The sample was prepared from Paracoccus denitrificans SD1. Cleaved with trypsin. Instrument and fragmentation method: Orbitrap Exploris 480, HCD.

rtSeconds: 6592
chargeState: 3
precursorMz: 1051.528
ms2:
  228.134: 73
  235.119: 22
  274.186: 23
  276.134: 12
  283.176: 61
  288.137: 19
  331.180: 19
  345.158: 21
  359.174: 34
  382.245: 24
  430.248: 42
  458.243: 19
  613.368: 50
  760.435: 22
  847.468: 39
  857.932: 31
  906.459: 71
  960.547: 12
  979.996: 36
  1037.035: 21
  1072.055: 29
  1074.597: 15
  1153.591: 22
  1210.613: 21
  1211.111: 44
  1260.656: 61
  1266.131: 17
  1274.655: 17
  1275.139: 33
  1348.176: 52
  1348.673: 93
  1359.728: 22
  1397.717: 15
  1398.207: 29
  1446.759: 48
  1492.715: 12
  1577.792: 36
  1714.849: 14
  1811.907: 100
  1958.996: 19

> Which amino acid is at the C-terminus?
The residue is arginine (R).

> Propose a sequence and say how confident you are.
- GIGMVFQNYALFPHMSVGENLSFPLEVR, near certain

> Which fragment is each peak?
[(1811.907, "y16"), (1348.673, "y23^2+ isotope"), (228.134, "b3"), (906.459, "y16^2+"), (1260.656, "y11"), (1348.176, "y23^2+"), (613.368, "y5"), (1446.759, "y13"), (1211.111, "y21^2+ isotope"), (430.248, "a5"), (847.468, "y7"), (979.996, "y17^2+"), (1577.792, "y14"), (359.174, "b4"), (857.932, "y15^2+"), (1072.055, "y19^2+"), (1398.207, "y24^2+ isotope"), (274.186, "y2"), (760.435, "y6"), (235.119, "PH internal"), (1359.728, "y12"), (1153.591, "y20^2+"), (1210.613, "y21^2+"), (458.243, "b5"), (331.180, "a4"), (288.137, "GMV internal"), (1958.996, "y17"), (1274.655, "y22^2+"), (1266.131, "y22-17^2+"), (1074.597, "y9"), (1397.717, "y24^2+"), (1714.849, "y15"), (960.547, "y8"), (276.134, "FQ internal")]

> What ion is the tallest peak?
The peak at m/z 1811.907 is y16: the last 16 residues (PHMSVGENLSFPLEVR), charge 1+.